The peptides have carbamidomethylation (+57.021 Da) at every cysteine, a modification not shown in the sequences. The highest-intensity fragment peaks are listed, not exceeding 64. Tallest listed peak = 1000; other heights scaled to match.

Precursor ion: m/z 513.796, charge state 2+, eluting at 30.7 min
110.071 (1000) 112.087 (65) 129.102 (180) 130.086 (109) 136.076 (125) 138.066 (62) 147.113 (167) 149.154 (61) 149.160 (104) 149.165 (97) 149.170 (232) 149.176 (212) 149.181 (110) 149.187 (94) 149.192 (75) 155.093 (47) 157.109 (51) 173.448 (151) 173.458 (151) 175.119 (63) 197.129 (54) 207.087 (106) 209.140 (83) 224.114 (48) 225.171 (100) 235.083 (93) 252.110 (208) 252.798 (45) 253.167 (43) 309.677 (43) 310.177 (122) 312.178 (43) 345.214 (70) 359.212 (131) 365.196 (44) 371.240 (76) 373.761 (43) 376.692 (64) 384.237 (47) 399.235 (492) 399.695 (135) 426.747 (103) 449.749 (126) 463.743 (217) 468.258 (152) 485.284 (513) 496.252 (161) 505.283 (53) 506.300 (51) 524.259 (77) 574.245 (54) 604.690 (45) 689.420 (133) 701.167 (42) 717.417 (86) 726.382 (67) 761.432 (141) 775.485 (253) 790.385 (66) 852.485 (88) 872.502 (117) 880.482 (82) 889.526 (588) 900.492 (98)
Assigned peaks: 147.113 y1, 310.177 y2, 506.300 y4, 775.485 y6, 889.526 y7, 252.110 b2, 365.196 b3, 309.677 b5++, 717.417 b6, 359.212 b6++, 880.482 b7, 129.102 y1-H2O, 130.086 y1-NH3, 872.502 y7-NH3, 235.083 b2-NH3, 224.114 a2, 689.420 a6, 852.485 a7, 505.283 p-NH3++, 384.237 internal NIR, 110.071 imm(H), 112.087 imm(R-NH3), 136.076 imm(Y)
Peptide matches:
  HNIRPVYK, very strong, 99%
Mods: none | From protein: Carbamoyl phosphate synthase large chain (carB, Q8RG86) | Residues the ladder does not order: none

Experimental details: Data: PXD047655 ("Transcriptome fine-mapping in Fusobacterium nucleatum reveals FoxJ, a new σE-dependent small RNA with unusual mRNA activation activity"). The sample derives from Fusobacterium nucleatum subsp. nucleatum ATCC 23726. Sample details: strain: ATCC 23726; material: cells; genome: NZ_CP028109.1. The enzyme used for digestion was trypsin. Mass spectrometer: Orbitrap Fusion. Fragmentation method: HCD.